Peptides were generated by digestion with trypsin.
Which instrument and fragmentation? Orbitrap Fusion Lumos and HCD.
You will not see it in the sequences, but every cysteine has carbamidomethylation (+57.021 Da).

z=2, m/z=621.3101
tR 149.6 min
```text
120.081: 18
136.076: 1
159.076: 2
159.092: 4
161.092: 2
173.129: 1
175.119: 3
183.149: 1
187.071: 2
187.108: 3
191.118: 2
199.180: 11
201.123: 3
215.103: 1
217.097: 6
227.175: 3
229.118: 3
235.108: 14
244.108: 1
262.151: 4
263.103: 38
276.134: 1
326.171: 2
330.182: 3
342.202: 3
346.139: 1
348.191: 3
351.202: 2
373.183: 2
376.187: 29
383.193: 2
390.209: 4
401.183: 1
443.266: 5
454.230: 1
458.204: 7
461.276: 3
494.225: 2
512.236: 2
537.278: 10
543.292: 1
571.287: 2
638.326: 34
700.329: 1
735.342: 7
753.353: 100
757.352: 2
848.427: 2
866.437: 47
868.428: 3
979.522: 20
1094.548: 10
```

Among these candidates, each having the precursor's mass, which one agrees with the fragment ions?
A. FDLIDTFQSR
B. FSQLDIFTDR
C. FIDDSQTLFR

Option A, FDLIDTFQSR. Matched ions (b and y): 11 for A, 4 for B and 4 for C.

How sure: very strong, 99%
What each peak is: 120.081 = immonium F | 175.119 = y1 | 199.180 = int. LI-CO | 201.123 = int. DL-CO | 227.175 = int. LI | 229.118 = int. DL | 235.108 = a2 | 262.151 = y2 | 263.103 = b2 | 276.134 = int. FQ | 342.202 = int. DLI | 348.191 = a3 | 373.183 = y3-NH3 | 376.187 = b3 | 390.209 = y3 | 537.278 = y4 | 638.326 = y5 | 735.342 = y6-H2O | 753.353 = y6 | 848.427 = y7-H2O | 866.437 = y7 | 979.522 = y8 | 1094.548 = y9